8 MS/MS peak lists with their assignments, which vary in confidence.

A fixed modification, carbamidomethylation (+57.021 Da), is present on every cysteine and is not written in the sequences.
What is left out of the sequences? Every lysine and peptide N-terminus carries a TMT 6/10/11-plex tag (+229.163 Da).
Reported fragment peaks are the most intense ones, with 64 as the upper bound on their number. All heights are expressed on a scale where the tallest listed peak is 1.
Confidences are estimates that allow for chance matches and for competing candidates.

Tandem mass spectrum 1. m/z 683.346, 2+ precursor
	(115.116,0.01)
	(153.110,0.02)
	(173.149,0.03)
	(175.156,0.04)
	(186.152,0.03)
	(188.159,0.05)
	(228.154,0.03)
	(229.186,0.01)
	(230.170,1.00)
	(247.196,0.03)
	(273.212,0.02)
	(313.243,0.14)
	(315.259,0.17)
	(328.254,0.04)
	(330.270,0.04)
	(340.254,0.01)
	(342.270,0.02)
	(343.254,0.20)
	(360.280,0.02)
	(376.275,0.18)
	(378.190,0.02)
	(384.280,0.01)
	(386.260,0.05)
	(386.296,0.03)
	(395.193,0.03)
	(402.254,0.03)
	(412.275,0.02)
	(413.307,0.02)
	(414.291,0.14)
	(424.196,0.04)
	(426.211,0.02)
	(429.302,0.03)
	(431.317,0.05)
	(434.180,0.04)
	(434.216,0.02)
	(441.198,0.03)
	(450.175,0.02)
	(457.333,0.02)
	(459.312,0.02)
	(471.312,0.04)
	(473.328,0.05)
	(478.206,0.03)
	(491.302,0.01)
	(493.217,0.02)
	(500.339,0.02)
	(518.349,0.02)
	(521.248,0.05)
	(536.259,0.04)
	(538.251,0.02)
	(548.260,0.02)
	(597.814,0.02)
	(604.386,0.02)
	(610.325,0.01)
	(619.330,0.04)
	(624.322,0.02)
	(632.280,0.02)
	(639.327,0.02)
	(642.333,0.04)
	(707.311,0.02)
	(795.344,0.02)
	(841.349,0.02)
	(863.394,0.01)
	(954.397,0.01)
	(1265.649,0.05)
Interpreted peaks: none
Proposed peptide: not identified
Measured neutral mass: 1364.677 Da

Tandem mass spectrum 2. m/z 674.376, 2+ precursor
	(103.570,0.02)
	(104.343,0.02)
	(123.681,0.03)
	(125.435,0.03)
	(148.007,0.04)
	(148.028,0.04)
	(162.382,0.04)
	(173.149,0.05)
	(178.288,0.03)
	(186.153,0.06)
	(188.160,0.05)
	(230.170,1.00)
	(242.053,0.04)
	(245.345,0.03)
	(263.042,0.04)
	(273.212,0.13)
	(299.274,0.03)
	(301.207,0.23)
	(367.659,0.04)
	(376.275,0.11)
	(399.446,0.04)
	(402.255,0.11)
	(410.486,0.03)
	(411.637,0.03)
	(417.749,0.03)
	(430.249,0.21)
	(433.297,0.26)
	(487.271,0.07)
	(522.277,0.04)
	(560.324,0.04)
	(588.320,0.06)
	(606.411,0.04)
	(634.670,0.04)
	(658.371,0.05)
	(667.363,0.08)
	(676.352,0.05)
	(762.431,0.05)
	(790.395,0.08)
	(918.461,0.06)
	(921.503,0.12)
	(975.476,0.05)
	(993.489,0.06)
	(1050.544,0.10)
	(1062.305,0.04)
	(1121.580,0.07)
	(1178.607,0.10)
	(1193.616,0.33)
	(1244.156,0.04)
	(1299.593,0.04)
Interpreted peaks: none
Proposed peptide: no confident match
Measured neutral mass: 1346.737 Da

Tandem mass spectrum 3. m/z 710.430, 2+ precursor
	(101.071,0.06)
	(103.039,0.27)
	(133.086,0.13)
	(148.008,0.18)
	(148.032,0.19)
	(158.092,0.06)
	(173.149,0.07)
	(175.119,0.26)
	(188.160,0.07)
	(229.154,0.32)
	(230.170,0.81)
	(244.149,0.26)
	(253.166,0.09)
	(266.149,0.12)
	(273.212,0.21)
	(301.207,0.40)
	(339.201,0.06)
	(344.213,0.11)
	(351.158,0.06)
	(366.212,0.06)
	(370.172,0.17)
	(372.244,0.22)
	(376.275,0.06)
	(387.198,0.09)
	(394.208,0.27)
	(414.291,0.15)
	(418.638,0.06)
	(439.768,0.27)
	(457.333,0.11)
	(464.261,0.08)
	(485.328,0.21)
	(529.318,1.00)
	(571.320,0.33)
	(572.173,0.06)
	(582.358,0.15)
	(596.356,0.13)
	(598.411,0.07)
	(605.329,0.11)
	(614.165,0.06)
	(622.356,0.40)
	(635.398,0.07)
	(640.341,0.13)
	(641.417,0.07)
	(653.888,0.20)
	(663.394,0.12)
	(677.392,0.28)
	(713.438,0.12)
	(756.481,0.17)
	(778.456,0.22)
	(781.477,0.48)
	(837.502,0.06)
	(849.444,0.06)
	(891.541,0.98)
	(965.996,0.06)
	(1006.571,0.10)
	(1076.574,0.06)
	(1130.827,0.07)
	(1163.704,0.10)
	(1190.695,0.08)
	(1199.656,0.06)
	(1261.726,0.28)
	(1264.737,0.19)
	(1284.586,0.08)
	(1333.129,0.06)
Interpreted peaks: none
Proposed peptide: no reliable match
Measured neutral mass: 1418.845 Da

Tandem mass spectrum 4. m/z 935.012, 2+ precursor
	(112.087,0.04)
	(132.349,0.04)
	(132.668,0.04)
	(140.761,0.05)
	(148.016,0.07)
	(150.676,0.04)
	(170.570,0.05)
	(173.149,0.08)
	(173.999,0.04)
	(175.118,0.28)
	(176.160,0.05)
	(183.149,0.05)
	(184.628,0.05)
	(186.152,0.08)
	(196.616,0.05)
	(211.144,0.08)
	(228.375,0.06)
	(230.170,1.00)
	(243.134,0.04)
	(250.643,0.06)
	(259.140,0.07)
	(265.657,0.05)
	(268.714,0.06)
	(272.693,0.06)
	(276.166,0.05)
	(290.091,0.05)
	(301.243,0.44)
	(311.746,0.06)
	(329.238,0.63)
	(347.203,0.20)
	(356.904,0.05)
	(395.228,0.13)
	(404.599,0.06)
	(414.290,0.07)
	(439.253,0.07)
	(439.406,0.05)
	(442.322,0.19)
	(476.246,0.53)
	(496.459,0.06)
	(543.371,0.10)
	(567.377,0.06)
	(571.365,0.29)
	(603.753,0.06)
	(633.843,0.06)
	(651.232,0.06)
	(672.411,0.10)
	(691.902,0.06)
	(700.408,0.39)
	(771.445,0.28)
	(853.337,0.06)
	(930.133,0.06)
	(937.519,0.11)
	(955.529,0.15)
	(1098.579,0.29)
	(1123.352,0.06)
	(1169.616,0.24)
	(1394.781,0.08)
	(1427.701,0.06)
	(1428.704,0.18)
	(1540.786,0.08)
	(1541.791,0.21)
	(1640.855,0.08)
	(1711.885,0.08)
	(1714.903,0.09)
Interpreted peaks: none
Proposed peptide: unassigned
Measured neutral mass: 1868.009 Da

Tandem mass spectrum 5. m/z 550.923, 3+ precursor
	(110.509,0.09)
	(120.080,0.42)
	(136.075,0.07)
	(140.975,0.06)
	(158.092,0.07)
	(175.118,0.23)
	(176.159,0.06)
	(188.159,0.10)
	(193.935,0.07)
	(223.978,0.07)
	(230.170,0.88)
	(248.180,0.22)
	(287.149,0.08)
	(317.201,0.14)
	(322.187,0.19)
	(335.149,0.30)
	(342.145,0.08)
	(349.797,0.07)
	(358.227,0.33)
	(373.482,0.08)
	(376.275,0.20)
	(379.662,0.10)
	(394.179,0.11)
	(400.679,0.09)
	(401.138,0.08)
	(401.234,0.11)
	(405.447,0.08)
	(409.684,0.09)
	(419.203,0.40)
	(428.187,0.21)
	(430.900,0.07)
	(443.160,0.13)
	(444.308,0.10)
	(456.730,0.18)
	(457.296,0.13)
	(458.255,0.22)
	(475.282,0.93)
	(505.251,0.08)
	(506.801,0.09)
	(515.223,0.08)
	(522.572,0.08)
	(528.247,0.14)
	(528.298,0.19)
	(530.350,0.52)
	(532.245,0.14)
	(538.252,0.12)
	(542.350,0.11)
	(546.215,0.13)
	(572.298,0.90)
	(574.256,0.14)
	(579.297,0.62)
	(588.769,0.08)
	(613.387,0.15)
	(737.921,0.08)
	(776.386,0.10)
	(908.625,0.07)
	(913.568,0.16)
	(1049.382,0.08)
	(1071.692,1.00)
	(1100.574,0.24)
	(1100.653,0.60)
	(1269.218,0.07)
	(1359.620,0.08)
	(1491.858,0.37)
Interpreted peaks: none
Proposed peptide: unidentified
Measured neutral mass: 1649.747 Da

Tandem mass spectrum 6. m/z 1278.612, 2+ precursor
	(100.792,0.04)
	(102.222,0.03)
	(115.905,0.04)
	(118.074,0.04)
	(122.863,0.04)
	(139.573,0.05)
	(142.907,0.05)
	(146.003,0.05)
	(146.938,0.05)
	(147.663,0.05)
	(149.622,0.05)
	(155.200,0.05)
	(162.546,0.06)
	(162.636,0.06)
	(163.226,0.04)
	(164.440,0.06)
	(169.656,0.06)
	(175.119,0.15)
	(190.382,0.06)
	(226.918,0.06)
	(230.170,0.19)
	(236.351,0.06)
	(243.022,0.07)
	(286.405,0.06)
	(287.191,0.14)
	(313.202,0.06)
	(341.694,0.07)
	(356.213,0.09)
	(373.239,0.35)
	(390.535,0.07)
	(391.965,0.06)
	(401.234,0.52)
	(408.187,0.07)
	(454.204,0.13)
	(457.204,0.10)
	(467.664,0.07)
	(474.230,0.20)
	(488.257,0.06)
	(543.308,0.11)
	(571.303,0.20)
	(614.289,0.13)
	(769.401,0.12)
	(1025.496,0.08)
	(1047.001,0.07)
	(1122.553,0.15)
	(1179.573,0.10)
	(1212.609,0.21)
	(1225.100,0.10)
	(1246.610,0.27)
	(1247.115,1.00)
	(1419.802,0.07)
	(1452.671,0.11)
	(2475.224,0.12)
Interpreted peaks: none
Proposed peptide: unknown
Measured neutral mass: 2555.209 Da

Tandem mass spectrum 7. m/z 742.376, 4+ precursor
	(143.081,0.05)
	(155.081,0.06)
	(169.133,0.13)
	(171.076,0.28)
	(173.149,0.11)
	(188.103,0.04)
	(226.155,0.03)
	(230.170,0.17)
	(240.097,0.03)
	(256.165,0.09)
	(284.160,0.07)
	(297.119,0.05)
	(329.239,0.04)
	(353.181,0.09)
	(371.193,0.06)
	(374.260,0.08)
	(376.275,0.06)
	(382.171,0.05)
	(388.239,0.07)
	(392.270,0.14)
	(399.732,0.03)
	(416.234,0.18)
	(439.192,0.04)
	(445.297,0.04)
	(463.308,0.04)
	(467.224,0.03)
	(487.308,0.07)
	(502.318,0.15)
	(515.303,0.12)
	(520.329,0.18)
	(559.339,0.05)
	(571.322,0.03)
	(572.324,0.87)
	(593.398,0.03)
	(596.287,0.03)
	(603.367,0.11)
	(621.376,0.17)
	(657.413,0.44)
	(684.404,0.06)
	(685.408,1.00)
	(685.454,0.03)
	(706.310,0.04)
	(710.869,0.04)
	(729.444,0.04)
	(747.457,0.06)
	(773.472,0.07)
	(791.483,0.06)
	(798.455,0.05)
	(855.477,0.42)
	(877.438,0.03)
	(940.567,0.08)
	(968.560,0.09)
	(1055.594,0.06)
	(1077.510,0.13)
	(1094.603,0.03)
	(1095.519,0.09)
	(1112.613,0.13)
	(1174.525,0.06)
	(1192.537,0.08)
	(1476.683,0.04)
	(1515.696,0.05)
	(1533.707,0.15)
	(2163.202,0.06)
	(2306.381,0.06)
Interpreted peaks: none
Proposed peptide: unknown
Measured neutral mass: 2965.475 Da

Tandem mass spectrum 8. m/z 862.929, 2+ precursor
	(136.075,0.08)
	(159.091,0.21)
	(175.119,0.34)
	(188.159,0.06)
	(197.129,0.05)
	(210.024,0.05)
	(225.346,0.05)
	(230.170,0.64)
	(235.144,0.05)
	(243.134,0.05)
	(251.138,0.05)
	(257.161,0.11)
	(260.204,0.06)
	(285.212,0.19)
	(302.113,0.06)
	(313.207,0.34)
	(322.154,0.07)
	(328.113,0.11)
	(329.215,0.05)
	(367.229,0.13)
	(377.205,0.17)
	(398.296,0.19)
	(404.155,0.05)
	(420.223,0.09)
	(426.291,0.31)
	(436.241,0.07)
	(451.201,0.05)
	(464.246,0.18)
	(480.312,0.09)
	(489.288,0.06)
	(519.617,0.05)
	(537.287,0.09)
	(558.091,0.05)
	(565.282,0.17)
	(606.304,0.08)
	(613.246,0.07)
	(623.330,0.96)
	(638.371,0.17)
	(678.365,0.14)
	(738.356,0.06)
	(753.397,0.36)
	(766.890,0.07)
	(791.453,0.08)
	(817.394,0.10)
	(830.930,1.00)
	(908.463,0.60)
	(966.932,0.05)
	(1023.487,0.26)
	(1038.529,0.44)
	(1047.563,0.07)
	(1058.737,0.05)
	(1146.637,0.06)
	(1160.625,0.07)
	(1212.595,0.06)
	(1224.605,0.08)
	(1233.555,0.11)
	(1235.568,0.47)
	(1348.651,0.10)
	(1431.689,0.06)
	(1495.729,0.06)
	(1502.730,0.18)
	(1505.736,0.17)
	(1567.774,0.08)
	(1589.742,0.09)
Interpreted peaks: none
Proposed peptide: none found
Measured neutral mass: 1723.843 Da

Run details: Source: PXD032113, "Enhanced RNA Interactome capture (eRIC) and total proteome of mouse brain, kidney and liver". This one is from Mus musculus. Proteins were subjected to digestion with trypsin. Mass spectrometer: Orbitrap Fusion Lumos.